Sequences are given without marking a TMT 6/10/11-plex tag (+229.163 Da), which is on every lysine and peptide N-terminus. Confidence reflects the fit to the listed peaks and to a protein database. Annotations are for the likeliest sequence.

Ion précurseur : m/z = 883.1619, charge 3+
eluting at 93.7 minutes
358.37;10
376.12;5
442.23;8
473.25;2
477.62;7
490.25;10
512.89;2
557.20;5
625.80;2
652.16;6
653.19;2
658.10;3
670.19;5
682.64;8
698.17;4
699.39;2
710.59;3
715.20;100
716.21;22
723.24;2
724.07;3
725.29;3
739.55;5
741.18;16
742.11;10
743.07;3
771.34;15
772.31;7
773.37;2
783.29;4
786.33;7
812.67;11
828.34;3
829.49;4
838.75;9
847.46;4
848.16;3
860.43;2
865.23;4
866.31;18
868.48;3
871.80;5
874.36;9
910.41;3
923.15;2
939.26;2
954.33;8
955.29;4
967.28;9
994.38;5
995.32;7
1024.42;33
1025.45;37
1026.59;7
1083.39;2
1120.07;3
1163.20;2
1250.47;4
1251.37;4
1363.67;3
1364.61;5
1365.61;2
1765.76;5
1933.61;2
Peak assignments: 376.12 y1 | 490.25 y2 | 715.20 y4 | 358.37 y4^2+ | 786.33 y5 | 442.23 y6^2+ | 954.33 y7 | 477.62 y7^2+ | 1083.39 y8 | 812.67 y14^2+ | 910.41 y16^2+ | 995.32 y18^2+ | 557.20 b3 | 658.10 b4 | 771.34 b5 | 828.34 b6 | 1024.42 b8 | 1250.47 b10 | 1363.67 b11 | 682.64 b11^2+ | 739.55 b13^2+ | 847.46 b15^2+ | 967.28 b18^2+ | 698.17 y4-NH3 | 866.31 y6-NH3 | 838.75 b15-H2O^2+ or b15-NH3^2+ | 874.36 b16-H2O^2+ or b16-NH3^2+ | 716.21 y4 13C | 772.31 b5 13C | 955.29 y7 13C | 1251.37 b10 13C
Best match: LDVTLGPVPEIGGSEAPAPQNK
Confidence in the match: firm
Elemental formula: C112[13C]8H197N27[15N]2O37 | Monoisotopic mass: 2646.4634 Da | Error: +0.2 ppm | Matched intensity: 68% | Bond coverage: 15 of 21 | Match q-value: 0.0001 | Organism: Homo sapiens

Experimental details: Origin (species): Homo sapiens. Cleaved with trypsin. Acquired on Orbitrap Fusion Lumos with CID. Low-resolution MS/MS; allow 0.5 m/z on fragment masses.